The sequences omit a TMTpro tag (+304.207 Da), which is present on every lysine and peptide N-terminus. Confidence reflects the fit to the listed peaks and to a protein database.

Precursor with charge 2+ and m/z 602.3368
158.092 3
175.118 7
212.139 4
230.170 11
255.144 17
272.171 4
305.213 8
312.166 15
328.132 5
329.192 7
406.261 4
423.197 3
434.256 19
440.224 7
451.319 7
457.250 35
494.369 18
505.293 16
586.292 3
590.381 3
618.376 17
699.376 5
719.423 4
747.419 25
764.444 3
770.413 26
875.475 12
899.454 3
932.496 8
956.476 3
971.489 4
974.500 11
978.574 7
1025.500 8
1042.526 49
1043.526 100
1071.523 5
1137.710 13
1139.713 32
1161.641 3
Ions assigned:
175.118	y1 +R
272.171	y2 +P
329.192	y3 +G
457.250	y4 +Q
586.292	y5 +E
699.376	y6 +L
770.413	y7 +A
434.256	b1 +E
505.293	b2 +A
618.376	b3 +L
747.419	b4 +E
875.475	b5 +Q
932.496	b6 +G
158.092	y1-NH3
255.144	y2-NH3
312.166	y3-NH3
440.224	y4-NH3
406.261	a1
590.381	a3
719.423	a4
305.213	cleaved tag
Candidate peptides:
1) EALEQGPR - 99%
Elemental formula: C45[13C]7H87N13[15N]2O17; Precursor error: +0.9 ppm; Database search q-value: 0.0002; Protein's organism: Mus musculus; Neutral mass: 1202.659 Da; Order not shown by the fragments: none

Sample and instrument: The material is from Mus musculus. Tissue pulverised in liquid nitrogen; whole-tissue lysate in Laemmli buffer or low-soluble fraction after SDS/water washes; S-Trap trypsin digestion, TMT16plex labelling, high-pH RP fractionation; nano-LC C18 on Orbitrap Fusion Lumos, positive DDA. Conditions of this sample: strain: C57BL/6J; genotype: wild type; mixed in run: ages 6, 15, 24 and 30 months. Peptides were generated by digestion with trypsin. Instrument = Orbitrap Fusion Lumos.